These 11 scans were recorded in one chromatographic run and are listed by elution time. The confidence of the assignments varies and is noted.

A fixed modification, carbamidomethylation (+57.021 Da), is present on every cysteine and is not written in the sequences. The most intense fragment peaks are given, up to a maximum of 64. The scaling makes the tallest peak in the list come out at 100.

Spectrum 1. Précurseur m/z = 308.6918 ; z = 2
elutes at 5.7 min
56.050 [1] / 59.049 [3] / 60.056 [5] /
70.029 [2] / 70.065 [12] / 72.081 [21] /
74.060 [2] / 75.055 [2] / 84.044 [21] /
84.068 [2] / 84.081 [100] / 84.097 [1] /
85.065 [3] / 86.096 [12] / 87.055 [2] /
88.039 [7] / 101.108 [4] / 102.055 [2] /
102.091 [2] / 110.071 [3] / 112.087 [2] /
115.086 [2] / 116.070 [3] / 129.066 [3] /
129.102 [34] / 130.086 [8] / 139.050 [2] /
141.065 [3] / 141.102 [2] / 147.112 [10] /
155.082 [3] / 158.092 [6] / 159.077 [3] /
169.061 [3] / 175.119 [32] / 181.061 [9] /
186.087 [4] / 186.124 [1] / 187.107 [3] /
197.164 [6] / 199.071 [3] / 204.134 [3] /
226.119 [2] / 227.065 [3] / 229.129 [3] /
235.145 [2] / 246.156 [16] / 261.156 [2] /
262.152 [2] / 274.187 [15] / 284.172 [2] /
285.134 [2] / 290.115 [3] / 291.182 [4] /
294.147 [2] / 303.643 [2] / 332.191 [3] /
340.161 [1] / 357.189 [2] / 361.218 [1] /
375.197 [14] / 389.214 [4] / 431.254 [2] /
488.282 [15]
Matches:
1. KGGLGGK	90%
Molecular formula: C26H49N9O8; Source protein: Ribosome biogenesis regulatory protein homolog (RRS1, Q15050); Stretches of unproven order: G3-L4
Marked peaks:
m/z 84.081: K-NH3 immonium
m/z 86.096: L/I immonium
m/z 101.108: a1
m/z 129.102: y1-H2O
m/z 130.086: y1-NH3
m/z 147.112: y1
m/z 186.124: b2
m/z 187.107: y2-NH3
m/z 204.134: y2
m/z 226.119: b3-NH3
m/z 261.156: y3
m/z 488.282: y6

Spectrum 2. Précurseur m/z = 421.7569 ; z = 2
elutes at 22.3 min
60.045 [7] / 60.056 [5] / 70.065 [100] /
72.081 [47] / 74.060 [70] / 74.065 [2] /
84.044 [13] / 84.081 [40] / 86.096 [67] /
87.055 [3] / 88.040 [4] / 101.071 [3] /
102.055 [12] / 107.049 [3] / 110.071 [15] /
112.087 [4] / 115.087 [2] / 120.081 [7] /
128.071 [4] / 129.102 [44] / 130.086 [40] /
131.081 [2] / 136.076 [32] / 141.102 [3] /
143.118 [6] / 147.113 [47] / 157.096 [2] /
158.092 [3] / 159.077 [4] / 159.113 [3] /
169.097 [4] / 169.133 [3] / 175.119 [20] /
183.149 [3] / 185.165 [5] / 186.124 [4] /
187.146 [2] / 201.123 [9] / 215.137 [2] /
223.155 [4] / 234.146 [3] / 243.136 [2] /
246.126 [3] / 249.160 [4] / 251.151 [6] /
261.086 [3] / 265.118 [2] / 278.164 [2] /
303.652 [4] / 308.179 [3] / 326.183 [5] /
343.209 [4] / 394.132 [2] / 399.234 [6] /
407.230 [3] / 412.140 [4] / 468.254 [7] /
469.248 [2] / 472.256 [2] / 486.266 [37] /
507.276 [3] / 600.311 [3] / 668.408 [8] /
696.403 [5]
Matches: no reliable match

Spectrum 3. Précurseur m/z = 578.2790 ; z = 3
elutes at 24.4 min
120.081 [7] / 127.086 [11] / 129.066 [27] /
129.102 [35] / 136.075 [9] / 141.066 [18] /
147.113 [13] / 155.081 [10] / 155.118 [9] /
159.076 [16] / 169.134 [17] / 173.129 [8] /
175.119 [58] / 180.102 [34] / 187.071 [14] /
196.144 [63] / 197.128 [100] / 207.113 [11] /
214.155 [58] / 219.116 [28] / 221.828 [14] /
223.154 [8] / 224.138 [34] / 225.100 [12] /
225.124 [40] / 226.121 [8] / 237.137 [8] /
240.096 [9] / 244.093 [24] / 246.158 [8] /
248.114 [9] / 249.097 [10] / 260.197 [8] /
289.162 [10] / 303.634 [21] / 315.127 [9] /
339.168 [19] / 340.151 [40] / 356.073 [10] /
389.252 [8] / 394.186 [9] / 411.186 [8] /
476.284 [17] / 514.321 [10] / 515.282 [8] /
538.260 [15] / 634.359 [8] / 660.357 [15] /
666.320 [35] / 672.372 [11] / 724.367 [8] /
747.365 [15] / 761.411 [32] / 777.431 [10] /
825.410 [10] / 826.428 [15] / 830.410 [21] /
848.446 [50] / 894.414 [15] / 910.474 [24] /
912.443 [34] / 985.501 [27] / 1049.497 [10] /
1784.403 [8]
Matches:
1. QLDAGAQHSTM[Oxidation]TSTLR	90%
Molecular formula: C69H117N23O27S; Source protein: Coiled-coil domain-containing protein 138 (CCDC138, Q96M89); Stretches of unproven order: Q1-Q7, M11-T12, T14-L15
Marked peaks:
m/z 175.119: y1
m/z 214.155: a2
m/z 224.138: b2-H2O
m/z 225.124: b2-NH3
m/z 244.093: int. DAG
m/z 315.127: int. DAGA
m/z 339.168: b3-H2O
m/z 340.151: b3-NH3
m/z 389.252: y3
m/z 411.186: b4-NH3
m/z 476.284: y4
m/z 538.260: b6-H2O
m/z 666.320: b7-H2O
m/z 724.367: y6
m/z 761.411: y7-CH4SO
m/z 825.410: y7
m/z 848.446: y8-CH4SO
m/z 912.443: y8
m/z 985.501: y9-CH4SO
m/z 1049.497: y9

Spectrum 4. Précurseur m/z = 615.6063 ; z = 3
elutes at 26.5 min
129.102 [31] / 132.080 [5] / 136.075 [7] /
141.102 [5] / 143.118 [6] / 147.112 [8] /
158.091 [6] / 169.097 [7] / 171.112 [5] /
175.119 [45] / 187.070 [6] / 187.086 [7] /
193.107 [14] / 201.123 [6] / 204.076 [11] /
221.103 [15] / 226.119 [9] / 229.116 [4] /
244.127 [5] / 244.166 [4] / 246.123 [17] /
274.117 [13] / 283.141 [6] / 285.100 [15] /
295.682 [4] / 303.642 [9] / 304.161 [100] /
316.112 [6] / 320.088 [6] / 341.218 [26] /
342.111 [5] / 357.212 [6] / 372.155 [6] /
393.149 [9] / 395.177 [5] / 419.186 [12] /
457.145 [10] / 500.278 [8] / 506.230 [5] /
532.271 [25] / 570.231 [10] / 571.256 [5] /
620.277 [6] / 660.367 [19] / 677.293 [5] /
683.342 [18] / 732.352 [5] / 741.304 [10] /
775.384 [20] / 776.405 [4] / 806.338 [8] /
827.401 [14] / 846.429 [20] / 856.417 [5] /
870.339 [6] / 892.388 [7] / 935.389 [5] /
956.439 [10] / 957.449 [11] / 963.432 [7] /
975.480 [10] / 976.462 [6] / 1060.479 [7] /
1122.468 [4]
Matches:
1. HM[Oxidation]GDLNGEEADKLDER	99%
Molecular formula: C73H117N23O31S; Source protein: Midasin (MDN1, Q9NU22); Stretches of unproven order: H1-M2, G3-D4, N6-G7
Marked peaks:
m/z 158.091: y1-NH3
m/z 175.119: y1
m/z 187.070: int. GE
m/z 201.123: int. DL-CO
m/z 221.103: b2-CH4SO
m/z 229.116: int. DL
m/z 244.127: int. DK
m/z 285.100: b2
m/z 304.161: y2
m/z 316.112: int. GEE
m/z 320.088: int. M[Oxidation]GD
m/z 357.212: int. DKL
m/z 393.149: b4-CH4SO
m/z 419.186: y3
m/z 457.145: b4
m/z 532.271: y4
m/z 570.231: b5
m/z 620.277: b6-CH4SO
m/z 660.367: y5
m/z 741.304: b7
m/z 775.384: y6
m/z 806.338: b8-CH4SO
m/z 846.429: y7
m/z 870.339: b8
m/z 935.389: b9-CH4SO
m/z 957.449: y8-H2O
m/z 975.480: y8

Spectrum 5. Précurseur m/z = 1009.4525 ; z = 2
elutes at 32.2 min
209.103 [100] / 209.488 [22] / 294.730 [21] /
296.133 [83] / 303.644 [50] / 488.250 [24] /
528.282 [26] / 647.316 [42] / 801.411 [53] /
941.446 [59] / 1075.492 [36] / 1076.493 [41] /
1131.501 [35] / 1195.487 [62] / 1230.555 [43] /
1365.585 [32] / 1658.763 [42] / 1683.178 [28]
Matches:
1. AHSPM[Oxidation]IAVGSDDSSPNAM[Oxidation]AK	90%
Molecular formula: C81H132N24O32S2; Source protein: Nucleoporin SEH1 (SEH1L, Q96EE3); Stretches of unproven order: A1-H2, P4-I6, A7-V8, G9-S14, P15-K20
Marked peaks:
m/z 209.103: b2
m/z 296.133: b3
m/z 528.282: int. PM[Oxidation]IAV
m/z 647.316: y6
m/z 1195.487: y12
m/z 1230.555: y13-CH4SO
m/z 1365.585: y14
m/z 1658.763: y17-CH4SO

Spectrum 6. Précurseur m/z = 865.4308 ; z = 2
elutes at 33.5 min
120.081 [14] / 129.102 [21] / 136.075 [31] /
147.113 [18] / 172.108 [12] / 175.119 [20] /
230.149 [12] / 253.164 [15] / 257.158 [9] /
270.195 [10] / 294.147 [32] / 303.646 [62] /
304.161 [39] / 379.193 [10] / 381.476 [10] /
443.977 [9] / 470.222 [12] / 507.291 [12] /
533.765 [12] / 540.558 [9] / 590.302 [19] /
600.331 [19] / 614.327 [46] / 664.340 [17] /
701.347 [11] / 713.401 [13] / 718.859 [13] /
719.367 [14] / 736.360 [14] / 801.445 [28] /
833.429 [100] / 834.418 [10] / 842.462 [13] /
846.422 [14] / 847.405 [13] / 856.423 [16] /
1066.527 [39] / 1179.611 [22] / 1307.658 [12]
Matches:
1. LRGTADVTHDLQEM[Oxidation]K	99%
Molecular formula: C71H120N22O26S; Source protein: Solute carrier family 2, facilitated glucose transporter member 1 (SLC2A1, P11166); Stretches of unproven order: L1-R2, G3-D6, T8-D10
Marked peaks:
m/z 129.102: y1-H2O
m/z 147.113: y1
m/z 230.149: y2-CH4SO
m/z 253.164: b2-NH3
m/z 270.195: b2
m/z 294.147: y2
m/z 533.765: b10^2+
m/z 590.302: b11^2+
m/z 600.331: y5-CH4SO
m/z 614.327: b6
m/z 664.340: y5
m/z 713.401: b7
m/z 718.859: b13^2+
m/z 719.367: b13^2+ isotope
m/z 833.429: precursor-CH4SO^2+
m/z 856.423: precursor-H2O^2+
m/z 1066.527: b10
m/z 1179.611: b11
m/z 1307.658: b12

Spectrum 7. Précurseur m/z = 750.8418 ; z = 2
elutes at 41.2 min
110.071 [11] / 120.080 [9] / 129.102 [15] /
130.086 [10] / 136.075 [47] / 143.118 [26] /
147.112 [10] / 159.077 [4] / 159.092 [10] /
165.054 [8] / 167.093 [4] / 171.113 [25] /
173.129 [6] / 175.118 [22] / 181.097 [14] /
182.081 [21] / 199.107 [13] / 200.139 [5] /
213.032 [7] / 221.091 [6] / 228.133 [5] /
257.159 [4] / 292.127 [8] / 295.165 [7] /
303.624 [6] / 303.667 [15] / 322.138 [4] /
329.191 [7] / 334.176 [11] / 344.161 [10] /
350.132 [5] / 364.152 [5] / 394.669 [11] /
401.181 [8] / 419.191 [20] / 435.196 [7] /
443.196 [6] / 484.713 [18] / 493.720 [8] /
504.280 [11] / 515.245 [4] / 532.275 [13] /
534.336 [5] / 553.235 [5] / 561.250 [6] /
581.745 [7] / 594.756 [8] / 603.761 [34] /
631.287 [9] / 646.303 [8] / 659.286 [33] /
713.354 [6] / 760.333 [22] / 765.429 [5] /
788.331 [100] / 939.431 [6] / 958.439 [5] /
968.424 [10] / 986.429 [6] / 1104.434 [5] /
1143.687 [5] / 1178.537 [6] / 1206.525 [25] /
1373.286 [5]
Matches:
1. YRDSHEPTYGIY	99%
Molecular formula: C68H93N17O22; Source protein: Large ribosomal subunit protein mL38 (MRPL38, Q96DV4); Stretches of unproven order: Y1-D3, S4-H5, Y9-G10
Marked peaks:
m/z 110.071: H immonium
m/z 136.075: Y immonium
m/z 143.118: int. GI-CO
m/z 171.113: int. GI
m/z 181.097: int. PT-H2O
m/z 182.081: y1
m/z 199.107: int. PT
m/z 221.091: int. YG
m/z 295.165: y2
m/z 322.138: int. TYG
m/z 334.176: y3-H2O
m/z 394.669: b6^2+
m/z 419.191: int. PTYG
m/z 435.196: b3
m/z 443.196: b7^2+
m/z 484.713: b8-H2O^2+
m/z 493.720: b8^2+
m/z 515.245: y4
m/z 532.275: int. PTYGI
m/z 594.756: b10-H2O^2+
m/z 603.761: b10^2+
m/z 659.286: b5
m/z 713.354: y6
m/z 760.333: a6
m/z 788.331: b6
m/z 958.439: a8
m/z 968.424: b8-H2O
m/z 986.429: b8
m/z 1206.525: b10

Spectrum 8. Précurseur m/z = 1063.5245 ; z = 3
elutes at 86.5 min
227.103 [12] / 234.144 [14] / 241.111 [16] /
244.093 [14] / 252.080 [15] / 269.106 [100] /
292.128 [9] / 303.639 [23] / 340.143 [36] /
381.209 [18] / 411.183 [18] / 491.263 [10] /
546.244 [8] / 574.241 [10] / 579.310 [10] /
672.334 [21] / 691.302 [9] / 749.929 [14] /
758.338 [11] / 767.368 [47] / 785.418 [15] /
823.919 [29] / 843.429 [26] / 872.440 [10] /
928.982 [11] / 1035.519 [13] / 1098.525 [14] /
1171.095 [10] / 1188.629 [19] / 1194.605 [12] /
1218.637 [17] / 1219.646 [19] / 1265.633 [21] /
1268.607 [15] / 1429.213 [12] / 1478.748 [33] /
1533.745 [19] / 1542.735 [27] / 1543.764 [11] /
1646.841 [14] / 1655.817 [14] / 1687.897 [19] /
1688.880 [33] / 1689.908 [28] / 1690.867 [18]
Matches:
1. MHAAYIRPGGVHQDLPLGLM[Oxidation]DDIYQFSK	90%
Molecular formula: C143H218N38O41S2; Source protein: NADH dehydrogenase [ubiquinone] iron-sulfur protein 2, mitochondrial (NDUFS2, O75306); Stretches of unproven order: M1-H2, I6-R7, P8-D14, G18-D22, Y24-Q25, S27-K28
Marked peaks:
m/z 234.144: y2
m/z 241.111: a2
m/z 244.093: int. QD
m/z 269.106: b2
m/z 292.128: int. YQ
m/z 340.143: b3
m/z 381.209: y3
m/z 411.183: b4
m/z 491.263: y4-H2O
m/z 546.244: a5
m/z 574.241: b5
m/z 672.334: y5
m/z 767.368: b14^2+
m/z 785.418: y6
m/z 823.919: b15^2+
m/z 843.429: b7
m/z 872.440: b16^2+
m/z 928.982: b17^2+
m/z 1268.607: y11-CH4SO
m/z 1478.748: y13-CH4SO
m/z 1533.745: b14
m/z 1542.735: y13
m/z 1646.841: b15
m/z 1655.817: y14

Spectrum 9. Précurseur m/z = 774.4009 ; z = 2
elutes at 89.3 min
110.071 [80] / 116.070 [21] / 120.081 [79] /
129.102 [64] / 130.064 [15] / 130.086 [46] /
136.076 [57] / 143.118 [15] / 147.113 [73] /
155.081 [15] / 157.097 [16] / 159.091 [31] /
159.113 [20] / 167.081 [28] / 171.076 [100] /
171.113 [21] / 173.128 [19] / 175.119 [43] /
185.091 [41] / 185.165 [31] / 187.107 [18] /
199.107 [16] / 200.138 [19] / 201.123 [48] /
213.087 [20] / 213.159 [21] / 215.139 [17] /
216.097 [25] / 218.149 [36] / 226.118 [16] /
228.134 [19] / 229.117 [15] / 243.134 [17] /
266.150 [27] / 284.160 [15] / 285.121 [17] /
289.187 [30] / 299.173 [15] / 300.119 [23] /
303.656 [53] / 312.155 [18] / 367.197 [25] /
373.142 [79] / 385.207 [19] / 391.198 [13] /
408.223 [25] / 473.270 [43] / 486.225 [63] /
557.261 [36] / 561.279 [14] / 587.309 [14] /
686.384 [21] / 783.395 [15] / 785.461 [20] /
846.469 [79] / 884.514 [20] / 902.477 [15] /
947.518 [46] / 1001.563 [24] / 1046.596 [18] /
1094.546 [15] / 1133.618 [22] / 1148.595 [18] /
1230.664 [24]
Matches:
1. STEPSVTPDLLNFK	98%
Molecular formula: C69H110N16O24; Source protein: Myosin phosphatase Rho-interacting protein (MPRIP, Q6WCQ1); Stretches of unproven order: S1-E3, S5-V6, P8-L11, N12-F13
Marked peaks:
m/z 120.081: F immonium
m/z 129.102: y1-H2O
m/z 130.086: y1-NH3
m/z 147.113: y1
m/z 171.076: b2-H2O
m/z 266.150: int. PSV-H2O
m/z 284.160: int. PSV
m/z 300.119: b3-H2O
m/z 385.207: int. PSVT
m/z 391.198: y3-NH3
m/z 408.223: y3
m/z 846.469: y7
m/z 947.518: y8
m/z 1133.618: y10
m/z 1230.664: y11

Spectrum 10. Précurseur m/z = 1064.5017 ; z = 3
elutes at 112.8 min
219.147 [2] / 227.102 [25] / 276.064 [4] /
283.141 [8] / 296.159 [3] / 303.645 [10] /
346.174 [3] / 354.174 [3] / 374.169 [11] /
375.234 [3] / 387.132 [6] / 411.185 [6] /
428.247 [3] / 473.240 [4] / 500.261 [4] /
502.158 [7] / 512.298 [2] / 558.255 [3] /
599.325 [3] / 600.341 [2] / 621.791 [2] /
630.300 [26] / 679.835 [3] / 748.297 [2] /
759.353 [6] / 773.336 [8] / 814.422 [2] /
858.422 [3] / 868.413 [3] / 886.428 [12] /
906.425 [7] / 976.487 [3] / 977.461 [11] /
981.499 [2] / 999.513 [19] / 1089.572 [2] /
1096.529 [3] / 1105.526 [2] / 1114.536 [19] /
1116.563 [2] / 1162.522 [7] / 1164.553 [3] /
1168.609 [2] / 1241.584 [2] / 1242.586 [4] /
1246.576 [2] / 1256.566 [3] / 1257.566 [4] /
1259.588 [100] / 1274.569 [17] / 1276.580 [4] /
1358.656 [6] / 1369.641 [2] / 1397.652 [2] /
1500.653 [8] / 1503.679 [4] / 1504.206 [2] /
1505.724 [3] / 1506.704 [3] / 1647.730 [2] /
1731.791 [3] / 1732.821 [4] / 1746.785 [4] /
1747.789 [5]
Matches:
1. SVPPTDFSQLIDCPEFVPGQAFCSHTVR	90%
Molecular formula: C141H211N37O44S2; Source protein: Isoform 3 of La-related protein 1B (LARP1B, Q659C4-3); Stretches of unproven order: S1-E15, T26-R28
Marked peaks:
m/z 227.102: int. PE
m/z 276.064: int. DC
m/z 283.141: int. PGQ
m/z 296.159: int. PPT
m/z 354.174: int. PGQA
m/z 374.169: int. PEF
m/z 375.234: y3
m/z 387.132: int. CPE
m/z 411.185: int. PPTD
m/z 473.240: int. PEFV
m/z 502.158: int. DCPE
m/z 512.298: y4
m/z 558.255: int. PPTDF
m/z 599.325: y5
m/z 621.791: y11-NH3^2+
m/z 630.300: y11^2+
m/z 679.835: y12^2+
m/z 759.353: y6
m/z 906.425: y7
m/z 977.461: y8
m/z 1105.526: y9
m/z 1162.522: y10
m/z 1241.584: y11-H2O
m/z 1242.586: y11-NH3
m/z 1259.588: y11
m/z 1358.656: y12
m/z 1397.652: y24-NH3^2+
m/z 1500.653: b27-NH3^2+
m/z 1505.724: y13

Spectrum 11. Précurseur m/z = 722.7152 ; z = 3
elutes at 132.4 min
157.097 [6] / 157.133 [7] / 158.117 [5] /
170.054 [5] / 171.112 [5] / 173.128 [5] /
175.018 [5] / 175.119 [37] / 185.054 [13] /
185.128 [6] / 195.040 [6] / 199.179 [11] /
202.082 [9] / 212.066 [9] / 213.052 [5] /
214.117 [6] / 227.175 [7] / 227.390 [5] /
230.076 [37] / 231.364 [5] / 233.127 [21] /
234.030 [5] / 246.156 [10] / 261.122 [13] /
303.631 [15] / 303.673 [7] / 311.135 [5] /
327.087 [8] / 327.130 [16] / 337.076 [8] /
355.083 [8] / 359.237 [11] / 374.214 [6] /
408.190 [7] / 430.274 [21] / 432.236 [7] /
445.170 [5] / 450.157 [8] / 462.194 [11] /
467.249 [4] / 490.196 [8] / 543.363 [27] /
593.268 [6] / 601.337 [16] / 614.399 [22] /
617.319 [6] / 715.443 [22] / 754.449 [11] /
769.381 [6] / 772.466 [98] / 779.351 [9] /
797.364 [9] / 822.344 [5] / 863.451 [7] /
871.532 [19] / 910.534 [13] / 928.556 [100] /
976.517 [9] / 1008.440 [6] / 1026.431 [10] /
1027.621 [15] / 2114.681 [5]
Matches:
1. DNPYFGAGFGLVGVGTALALAR	99%
Molecular formula: C100H152N26O28; Source protein: Mitochondrial chaperone BCS1 (BCS1L, Q9Y276); Stretches of unproven order: D1-N2, F5-G8, F9-G10
Marked peaks:
m/z 157.097: int. VG
m/z 157.133: int. AL-CO
m/z 171.112: int. GL
m/z 175.119: y1
m/z 185.128: int. AL
m/z 202.082: a2
m/z 212.066: b2-H2O
m/z 213.052: b2-NH3
m/z 214.117: int. GVG
m/z 230.076: b2
m/z 233.127: int. PY-CO
m/z 246.156: y2
m/z 261.122: int. PY
m/z 327.130: b3
m/z 359.237: y3
m/z 408.190: int. PYF
m/z 430.274: y4
m/z 462.194: a4
m/z 490.196: b4
m/z 543.363: y5
m/z 593.268: int. PYFGAG
m/z 614.399: y6
m/z 715.443: y7
m/z 754.449: y8-H2O
m/z 772.466: y8
m/z 822.344: b8
m/z 871.532: y9
m/z 910.534: y10-H2O
m/z 928.556: y10
m/z 1026.431: b10
m/z 1027.621: y11

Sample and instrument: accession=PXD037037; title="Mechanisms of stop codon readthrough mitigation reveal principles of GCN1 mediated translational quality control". Organisms in this study: Caenorhabditis elegans and Homo sapiens. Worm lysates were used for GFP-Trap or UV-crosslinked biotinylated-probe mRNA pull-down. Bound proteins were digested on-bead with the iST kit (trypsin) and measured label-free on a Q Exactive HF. Protease used: trypsin. Acquisition details: instrument Q Exactive HF, fragmentation HCD.